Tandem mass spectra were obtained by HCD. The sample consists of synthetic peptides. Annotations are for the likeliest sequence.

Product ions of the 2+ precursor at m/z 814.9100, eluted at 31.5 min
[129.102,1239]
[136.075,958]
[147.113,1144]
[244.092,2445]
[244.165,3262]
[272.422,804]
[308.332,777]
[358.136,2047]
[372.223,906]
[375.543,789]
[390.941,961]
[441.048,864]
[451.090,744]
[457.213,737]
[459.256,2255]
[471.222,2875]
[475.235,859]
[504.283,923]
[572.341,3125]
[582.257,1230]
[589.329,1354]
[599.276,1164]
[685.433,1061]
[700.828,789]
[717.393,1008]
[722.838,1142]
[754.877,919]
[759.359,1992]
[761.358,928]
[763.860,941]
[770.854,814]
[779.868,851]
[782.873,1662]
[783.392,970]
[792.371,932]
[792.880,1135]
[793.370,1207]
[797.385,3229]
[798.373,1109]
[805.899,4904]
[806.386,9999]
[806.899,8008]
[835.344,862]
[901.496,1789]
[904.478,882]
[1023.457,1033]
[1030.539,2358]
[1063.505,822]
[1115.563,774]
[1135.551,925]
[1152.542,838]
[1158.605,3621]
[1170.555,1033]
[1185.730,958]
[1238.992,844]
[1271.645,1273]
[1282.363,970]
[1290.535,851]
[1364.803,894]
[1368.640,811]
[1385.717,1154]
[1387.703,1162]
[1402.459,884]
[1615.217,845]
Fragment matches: y1 +K 147.113, y2 +P 244.165, y3 +Q 372.223, y4 +S 459.256, y5 +L 572.341, y6 +I 685.433, y8 +SE 901.496, y9 +E 1030.539, y10 +Q 1158.605, y12 +NL 1385.717, b2 +NE 244.092, b3 +N 358.136, b4 +L 471.222, b5 +Q 599.276, b10 1170.555, y1-H2O 129.102, b5-NH3 582.257, b10-H2O 1152.542, b12-NH3 1368.640, parent-H2O²⁺ 805.899, parent-NH3²⁺ 806.386
ID: NENLQESEILSQPK
Assignment confidence: 0.99
PTMs: none
Elemental formula: C68H113N19O27
Calculated monoisotopic mass: 1627.8053 Da
Error: +0.1 ppm
Explained intensity: 49%
Bond coverage: 11 of 13
Precursor neutral mass: 1627.805 Da
Residues whose order the peaks leave open: N1-E2, S7-E8